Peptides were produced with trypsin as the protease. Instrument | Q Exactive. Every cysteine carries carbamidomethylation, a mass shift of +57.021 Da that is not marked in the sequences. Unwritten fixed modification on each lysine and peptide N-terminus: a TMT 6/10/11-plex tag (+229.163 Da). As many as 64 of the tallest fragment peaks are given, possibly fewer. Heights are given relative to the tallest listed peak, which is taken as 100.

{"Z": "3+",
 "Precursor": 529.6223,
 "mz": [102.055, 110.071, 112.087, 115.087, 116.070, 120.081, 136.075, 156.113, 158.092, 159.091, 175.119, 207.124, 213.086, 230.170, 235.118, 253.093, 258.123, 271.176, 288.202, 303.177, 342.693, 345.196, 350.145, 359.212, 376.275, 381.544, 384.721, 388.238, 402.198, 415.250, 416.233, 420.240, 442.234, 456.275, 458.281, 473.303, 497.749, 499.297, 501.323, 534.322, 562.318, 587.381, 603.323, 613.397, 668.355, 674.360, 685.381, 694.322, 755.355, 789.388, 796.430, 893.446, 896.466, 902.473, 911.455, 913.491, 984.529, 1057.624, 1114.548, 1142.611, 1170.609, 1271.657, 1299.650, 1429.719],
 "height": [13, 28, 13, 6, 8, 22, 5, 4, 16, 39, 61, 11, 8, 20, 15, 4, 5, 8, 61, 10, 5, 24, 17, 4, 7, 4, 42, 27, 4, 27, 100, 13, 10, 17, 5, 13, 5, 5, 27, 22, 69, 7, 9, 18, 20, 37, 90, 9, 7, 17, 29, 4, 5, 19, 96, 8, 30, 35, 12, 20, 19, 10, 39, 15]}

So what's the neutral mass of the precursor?
Evaluating 3 × (m/z − 1.00728) gives 1585.845 Da.

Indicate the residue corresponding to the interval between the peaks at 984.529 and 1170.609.
It works out to 186.080, which fits tryptophan (W) (residue mass 186.079).

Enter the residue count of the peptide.
Residues: 11.

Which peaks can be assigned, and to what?
y1 +R 175.119
y2 +L 288.202
y4 +WE 603.323
y5 +A 674.360
y6 +D 789.388
y7 +I 902.473
y9 +PD 1114.548
b2 +SR 473.303
b4 +PD 685.381
b6 +ID 913.491
b7 +A 984.529
b8 +W 1170.609
b9 +E 1299.650
y1-NH3 158.092
y2-NH3 271.176
b2-NH3 456.275
b4-NH3 668.355
b6-NH3 896.466
a8 1142.611
a9 1271.657
Imm-E 102.055
Imm-R-NH3 112.087
Imm-W 159.091
intact tag 230.170

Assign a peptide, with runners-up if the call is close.
1. SRPDIDAWELR | confident

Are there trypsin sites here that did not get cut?
There are none.

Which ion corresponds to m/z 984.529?
m/z 984.529 = b7; the first 7 residues (SRPDIDA), charge 1+.

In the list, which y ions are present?
y1, y2, y4, y5, y6, y7 and y9.

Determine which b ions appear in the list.
b2, b4, b6, b7, b8 and b9.